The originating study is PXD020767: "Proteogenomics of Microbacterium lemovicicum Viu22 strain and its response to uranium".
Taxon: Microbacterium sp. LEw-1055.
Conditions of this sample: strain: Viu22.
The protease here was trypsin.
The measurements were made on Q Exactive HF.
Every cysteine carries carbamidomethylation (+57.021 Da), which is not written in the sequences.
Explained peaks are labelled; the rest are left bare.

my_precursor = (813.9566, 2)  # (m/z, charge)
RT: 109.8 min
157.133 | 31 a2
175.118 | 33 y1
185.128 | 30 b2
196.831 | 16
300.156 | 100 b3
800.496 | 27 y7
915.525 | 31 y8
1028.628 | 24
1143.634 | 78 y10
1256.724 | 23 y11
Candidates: {"LADALDLDLQTLAVR": "high, 99%"}
Mass error: -0.1 ppm
Share of listed intensity explained: 90%
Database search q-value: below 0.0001
Residues whose order the peaks leave open: L1-A2, D6-L7, L9-V14